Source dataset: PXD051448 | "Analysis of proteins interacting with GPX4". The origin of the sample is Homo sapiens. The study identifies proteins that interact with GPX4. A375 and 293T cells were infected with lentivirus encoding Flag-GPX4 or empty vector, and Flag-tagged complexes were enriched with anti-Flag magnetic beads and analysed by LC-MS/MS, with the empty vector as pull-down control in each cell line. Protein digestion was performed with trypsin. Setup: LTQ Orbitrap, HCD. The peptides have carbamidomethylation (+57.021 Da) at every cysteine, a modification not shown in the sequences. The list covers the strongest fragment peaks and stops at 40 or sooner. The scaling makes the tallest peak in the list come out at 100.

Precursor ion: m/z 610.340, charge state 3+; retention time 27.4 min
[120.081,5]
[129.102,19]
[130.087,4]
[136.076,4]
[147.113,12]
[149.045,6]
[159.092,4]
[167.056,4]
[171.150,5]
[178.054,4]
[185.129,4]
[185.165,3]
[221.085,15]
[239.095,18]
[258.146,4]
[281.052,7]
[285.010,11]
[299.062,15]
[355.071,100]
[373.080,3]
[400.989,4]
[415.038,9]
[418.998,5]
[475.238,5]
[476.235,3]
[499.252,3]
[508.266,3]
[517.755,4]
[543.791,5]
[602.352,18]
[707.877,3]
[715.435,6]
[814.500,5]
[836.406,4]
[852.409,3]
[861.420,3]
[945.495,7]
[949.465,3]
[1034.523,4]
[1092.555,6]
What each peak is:
147.11,y1
602.35,y6
715.44,y7
814.50,y8
508.27,b8++
129.10,y1-H2O
130.09,y1-NH3
499.25,b8-H2O++
Peptide call: REEKEETLVIPSTGIK
Certainty: probable, 90%
Lower-ranked matches: none in contention
Modifications: none
Elemental formula: C79H137N21O28
Backbone bonds with an ion: 4 of 15
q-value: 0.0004